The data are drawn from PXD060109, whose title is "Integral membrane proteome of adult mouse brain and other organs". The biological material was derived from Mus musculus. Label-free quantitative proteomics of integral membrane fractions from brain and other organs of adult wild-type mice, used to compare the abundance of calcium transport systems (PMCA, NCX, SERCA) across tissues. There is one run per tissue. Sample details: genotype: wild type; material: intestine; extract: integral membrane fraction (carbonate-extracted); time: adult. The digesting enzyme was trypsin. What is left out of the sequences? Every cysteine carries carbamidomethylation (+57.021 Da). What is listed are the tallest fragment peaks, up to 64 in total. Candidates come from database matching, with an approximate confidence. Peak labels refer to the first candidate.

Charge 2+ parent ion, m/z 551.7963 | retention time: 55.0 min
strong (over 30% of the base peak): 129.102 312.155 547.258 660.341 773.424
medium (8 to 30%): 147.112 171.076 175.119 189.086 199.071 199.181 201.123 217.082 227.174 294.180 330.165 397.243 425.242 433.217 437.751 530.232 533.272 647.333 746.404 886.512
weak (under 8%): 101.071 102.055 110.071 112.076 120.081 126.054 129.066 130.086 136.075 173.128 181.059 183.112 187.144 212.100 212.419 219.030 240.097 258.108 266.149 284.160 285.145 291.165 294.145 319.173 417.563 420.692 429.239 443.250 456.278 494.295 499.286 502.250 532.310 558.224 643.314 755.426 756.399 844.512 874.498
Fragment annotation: 175.119 -> y1, 319.173 -> y3, 433.217 -> y4, 547.258 -> y5, 660.341 -> y6, 773.424 -> y7, 886.512 -> y8, 217.082 -> b2, 330.165 -> b3, 443.250 -> b4, 530.232 -> y5-17, 643.314 -> y6-17, 756.399 -> y7-17, 199.071 -> b2-18, 312.155 -> b3-18, 425.242 -> b4-18, 102.055 -> a1, 189.086 -> a2, 173.128 -> int SI-28, 183.112 -> int SI-18, 199.181 -> int IL-28, 201.123 -> int SI, 227.174 -> int IL
Candidates:
#1 ESILINNGSR (confidence 99%)
Modifications: none | Formula: C45H79N15O17 | Calculated mass: 1101.5778 Da | Error: +0.2 ppm | Share of listed intensity explained: 65% | Cleavages seen: 7 of 9 | Protein match: Transmembrane protein 120A (Tmem120a, Q8C1E7) | Protein positions: 179-188 | Observed mass: 1101.578 Da | Residues whose order the peaks leave open: E1-S2, G8-S9
Further peaks fit a co-eluting peptide: DLKVDQLGSK [z=2] - 147.112 -> y1, 291.165 -> y3, 456.278 -> b4, 532.310 -> y5, 647.333 -> y6, 746.404 -> y7, 874.498 -> y8